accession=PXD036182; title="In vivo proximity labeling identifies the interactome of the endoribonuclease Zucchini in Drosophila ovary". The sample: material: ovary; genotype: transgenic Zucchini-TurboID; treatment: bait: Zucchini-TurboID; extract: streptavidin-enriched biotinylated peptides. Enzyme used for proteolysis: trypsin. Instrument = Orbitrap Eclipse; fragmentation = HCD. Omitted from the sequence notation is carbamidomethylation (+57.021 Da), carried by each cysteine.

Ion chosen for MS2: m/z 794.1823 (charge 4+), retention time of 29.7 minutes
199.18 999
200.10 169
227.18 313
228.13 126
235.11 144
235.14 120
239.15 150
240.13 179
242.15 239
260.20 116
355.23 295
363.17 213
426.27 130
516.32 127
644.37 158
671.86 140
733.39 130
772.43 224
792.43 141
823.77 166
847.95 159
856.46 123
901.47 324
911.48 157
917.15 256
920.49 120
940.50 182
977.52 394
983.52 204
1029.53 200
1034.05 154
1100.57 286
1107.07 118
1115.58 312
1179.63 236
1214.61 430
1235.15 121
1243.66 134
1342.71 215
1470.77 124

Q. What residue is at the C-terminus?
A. Lysine, i.e. K.

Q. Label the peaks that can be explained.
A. 260.20 y2 | 516.32 y4 | 644.37 y5 | 772.43 y6 | 901.47 y7 | 1029.53 y8 | 1100.57 y9 | 1214.61 y10 | 1342.71 y11 | 671.86 y11^2+ | 1470.77 y12 | 792.43 y13^2+ | 856.46 y14^2+ | 920.49 y15^2+ | 1034.05 y17^2+ | 1115.58 y18^2+ | 1179.63 y19^2+ | 1243.66 y20^2+ | 940.50 y23^3+ | 227.18 b2 | 355.23 b3 | 426.27 b4 | 847.95 y14-NH3^2+ | 911.48 y15-H2O^2+ | 1107.07 y18-NH3^2+ | 1235.15 y20-NH3^2+ | 199.18 a2 | 200.10 int(QA) | 228.13 int(VQ) | 235.11 int(AY) | 242.15 int(IQ) | 363.17 int(QAY)

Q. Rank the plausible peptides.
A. LIQAYVQKYNLQQLQKNAQEQQQQLK
ID confidence: near certain, 99%

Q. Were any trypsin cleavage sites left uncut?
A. The peptide has 2, after K8 and K16.

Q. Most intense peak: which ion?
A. At m/z 199.18 the ion is a2, which denotes the first 2 residues (LI), charge 1+, minus CO.

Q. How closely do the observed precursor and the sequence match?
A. By calculation the m/z is 794.1821, which means an error of +0.3 ppm.